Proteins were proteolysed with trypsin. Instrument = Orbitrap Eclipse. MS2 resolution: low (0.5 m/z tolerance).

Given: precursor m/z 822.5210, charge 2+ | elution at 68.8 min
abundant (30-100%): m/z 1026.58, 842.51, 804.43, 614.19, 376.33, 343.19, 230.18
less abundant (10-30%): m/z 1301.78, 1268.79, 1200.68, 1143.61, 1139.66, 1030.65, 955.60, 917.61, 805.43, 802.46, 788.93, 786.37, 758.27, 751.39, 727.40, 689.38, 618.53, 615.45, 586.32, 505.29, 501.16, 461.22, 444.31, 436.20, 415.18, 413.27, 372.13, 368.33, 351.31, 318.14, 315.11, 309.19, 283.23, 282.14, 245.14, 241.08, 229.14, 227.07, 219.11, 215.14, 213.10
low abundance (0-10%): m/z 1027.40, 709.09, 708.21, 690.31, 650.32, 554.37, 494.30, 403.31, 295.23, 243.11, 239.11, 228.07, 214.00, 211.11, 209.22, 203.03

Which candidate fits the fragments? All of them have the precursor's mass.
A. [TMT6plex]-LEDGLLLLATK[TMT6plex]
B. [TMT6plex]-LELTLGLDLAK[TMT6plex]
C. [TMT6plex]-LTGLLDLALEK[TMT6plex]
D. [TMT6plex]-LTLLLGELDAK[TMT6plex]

[TMT6plex]-LTGLLDLALEK[TMT6plex], listed as C. The b and y ions that match come to 6 for A, 5 for B, 20 for C and 7 for D.

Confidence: confident
Annotated peaks: y1 (376.33); y2 (505.29); y4 (689.38); y5 (802.46); y6 (917.61); y7 (1030.65); y8 (1143.61); y9 (1200.68); y10 (1301.78); b1 (343.19); b2 (444.31); b3 (501.16); b4 (614.19); b5 (727.40); b6 (842.51); b7 (955.60); b8 (1026.58); b9 (1139.66); b10 (1268.79); a4 (586.32); y4 13C (690.31); b8 13C (1027.40)